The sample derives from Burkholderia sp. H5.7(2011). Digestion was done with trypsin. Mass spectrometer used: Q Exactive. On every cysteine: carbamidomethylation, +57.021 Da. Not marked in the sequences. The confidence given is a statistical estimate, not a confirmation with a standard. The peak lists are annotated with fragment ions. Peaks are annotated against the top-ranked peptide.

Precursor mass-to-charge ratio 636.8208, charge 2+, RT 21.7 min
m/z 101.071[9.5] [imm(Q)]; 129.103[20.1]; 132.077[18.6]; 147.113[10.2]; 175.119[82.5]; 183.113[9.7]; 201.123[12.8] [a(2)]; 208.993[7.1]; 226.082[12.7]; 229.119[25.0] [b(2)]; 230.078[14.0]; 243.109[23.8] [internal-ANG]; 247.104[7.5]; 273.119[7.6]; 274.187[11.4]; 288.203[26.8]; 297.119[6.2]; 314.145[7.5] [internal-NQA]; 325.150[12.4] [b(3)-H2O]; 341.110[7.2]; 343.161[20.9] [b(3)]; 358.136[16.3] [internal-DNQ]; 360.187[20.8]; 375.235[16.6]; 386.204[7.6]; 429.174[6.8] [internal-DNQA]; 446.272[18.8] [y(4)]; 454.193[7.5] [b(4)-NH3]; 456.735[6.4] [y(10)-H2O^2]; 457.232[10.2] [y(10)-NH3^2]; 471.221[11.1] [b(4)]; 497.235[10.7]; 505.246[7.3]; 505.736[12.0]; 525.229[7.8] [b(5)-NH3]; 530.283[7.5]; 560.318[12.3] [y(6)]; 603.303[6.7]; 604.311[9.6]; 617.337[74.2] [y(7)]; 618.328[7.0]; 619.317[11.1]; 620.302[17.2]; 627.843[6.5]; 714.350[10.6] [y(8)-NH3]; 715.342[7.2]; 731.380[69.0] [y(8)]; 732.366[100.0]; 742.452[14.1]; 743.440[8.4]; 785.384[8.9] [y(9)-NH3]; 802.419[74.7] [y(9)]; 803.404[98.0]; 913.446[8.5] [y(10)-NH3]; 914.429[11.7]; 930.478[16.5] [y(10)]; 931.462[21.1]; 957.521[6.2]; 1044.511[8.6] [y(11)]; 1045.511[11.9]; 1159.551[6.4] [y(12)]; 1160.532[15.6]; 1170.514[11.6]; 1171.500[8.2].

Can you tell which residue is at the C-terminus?
A = alanine.

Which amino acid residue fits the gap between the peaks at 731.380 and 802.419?
The residue matching the gap of 71.039 is alanine (A), residue mass 71.037.

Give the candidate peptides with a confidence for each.
#1 LDNQANGGGSLRA (99%)